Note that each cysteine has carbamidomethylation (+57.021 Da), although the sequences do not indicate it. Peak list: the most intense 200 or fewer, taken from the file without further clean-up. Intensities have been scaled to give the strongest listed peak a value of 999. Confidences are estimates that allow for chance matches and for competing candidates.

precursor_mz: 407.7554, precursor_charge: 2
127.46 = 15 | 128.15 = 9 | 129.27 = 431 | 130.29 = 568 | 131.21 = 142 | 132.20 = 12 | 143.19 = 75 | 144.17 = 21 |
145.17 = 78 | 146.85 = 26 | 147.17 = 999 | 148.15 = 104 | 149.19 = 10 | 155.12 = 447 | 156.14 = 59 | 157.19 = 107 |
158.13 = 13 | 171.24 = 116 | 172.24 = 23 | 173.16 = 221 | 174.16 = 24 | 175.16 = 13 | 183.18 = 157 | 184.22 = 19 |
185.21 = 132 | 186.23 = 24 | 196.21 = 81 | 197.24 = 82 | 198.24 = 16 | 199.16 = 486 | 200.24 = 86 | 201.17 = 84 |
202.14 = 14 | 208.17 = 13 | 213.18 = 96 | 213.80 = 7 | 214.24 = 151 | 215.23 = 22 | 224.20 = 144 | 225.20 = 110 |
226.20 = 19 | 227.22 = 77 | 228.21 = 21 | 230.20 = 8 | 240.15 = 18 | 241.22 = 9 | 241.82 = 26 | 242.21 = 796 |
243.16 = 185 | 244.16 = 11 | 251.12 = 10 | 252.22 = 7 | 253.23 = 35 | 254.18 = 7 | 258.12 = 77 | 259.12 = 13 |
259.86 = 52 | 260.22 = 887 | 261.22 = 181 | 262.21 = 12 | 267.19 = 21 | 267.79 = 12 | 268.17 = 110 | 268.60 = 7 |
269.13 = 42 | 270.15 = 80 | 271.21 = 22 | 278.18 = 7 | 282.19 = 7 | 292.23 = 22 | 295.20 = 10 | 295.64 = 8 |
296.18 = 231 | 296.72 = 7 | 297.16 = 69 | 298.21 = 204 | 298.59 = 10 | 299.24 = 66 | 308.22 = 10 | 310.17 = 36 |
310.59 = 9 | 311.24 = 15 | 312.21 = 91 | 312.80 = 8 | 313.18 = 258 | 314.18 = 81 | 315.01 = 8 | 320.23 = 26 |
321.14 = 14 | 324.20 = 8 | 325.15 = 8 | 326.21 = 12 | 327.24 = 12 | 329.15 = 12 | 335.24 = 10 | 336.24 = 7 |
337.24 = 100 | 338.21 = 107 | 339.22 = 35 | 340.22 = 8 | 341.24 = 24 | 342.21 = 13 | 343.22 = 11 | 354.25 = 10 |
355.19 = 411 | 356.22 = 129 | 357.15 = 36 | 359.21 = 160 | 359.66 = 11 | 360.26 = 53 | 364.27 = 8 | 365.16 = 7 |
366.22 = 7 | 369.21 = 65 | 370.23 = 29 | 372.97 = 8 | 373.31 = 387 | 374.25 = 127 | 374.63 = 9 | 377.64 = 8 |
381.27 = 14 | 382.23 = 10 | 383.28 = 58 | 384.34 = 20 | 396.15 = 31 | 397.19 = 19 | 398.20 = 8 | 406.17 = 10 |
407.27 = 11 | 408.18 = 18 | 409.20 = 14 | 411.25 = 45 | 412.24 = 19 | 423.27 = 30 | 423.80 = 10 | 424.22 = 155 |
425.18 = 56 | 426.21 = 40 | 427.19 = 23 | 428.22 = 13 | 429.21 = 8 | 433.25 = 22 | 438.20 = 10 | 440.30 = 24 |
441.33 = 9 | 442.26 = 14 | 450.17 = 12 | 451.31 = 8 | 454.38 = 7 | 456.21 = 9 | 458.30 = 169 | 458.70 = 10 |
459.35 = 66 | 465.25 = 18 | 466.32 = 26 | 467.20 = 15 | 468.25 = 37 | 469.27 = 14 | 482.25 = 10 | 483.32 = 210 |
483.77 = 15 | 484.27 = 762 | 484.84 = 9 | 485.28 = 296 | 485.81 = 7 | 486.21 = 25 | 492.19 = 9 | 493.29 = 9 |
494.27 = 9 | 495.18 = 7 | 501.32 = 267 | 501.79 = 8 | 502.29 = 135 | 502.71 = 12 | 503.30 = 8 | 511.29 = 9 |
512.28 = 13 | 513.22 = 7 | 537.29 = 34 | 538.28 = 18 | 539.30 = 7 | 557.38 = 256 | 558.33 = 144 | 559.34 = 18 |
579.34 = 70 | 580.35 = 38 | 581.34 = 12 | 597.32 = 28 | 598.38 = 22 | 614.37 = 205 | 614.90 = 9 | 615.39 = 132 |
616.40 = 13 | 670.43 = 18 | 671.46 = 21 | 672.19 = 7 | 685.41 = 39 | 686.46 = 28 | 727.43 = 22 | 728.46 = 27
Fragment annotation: 147.17 [y1 +K], 260.22 [y2 +L], 373.31 [y3 +L], 501.32 [y4 +Q], 614.37 [y5 +L], 685.41 [y6 +A], 314.18 [b3 +EAL], 242.21 [y2-H2O], 355.19 [y3-H2O], 183.18 [b2-H2O], 296.18 [b3-H2O], 424.22 [b4-H2O], 537.29 [b5-H2O], 173.16 [a2], 356.22 [y3-H2O M+1], 374.25 [y3 M+1]
Leading candidate: EALQLLK
Confidence in the match: 0.50
Lower-ranked matches: EAIQLIK (0.50)
Measured neutral mass: 813.496 Da

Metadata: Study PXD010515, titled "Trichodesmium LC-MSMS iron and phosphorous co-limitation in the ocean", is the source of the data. The sample under study is from Trichodesmium erythraeum IMS101. Sample conditions: strain: IMS101. The sample was digested using trypsin. Instrument: Orbitrap Fusion. Fragment m/z values are accurate only to about 0.5.